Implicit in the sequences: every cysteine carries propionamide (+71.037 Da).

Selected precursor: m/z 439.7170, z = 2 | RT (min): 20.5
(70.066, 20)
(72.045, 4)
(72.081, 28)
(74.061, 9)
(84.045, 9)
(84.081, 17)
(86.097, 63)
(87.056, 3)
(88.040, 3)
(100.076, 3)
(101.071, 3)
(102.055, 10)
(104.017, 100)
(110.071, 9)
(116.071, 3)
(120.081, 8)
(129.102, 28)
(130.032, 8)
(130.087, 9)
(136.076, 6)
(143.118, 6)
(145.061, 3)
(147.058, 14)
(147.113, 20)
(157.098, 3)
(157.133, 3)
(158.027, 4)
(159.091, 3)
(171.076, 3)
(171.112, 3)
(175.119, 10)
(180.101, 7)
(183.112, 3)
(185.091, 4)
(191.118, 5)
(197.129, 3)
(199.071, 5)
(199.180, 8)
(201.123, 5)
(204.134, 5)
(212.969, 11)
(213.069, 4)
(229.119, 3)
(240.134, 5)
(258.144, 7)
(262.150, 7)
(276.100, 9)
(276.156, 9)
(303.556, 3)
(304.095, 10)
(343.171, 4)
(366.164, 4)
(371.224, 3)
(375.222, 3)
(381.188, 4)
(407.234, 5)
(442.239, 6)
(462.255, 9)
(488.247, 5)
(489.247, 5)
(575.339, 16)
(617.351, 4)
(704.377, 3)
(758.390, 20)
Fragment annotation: [(86.097, "L/I immonium"), (129.102, "y1-H2O"), (72.081, "V immonium"), (147.113, "y1"), (84.081, "K-NH3 immonium"), (575.339, "y5"), (147.058, "a1"), (102.055, "E immonium"), (304.095, "b2"), (462.255, "y4"), (130.087, "y1-NH3"), (84.045, "E-H2O immonium"), (276.156, "y2"), (276.100, "a2"), (258.144, "y2-H2O"), (375.222, "y3"), (704.377, "y6")]
Peptide call: CELSVEK
How sure: confident
Mods: only the fixed ones | Elemental formula: C36H63N9O14S | Monoisotopic mass: 877.4215 Da | Mass error: -2.4 ppm | Bonds covered: 6 of 6 | Precursor neutral mass: 877.419 Da | Residues the ladder does not order: none

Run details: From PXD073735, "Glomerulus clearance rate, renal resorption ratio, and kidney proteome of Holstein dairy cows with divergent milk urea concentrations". Derived from Bos taurus. Digestion of the proteins employed trypsin. Data acquired on Q Exactive HF.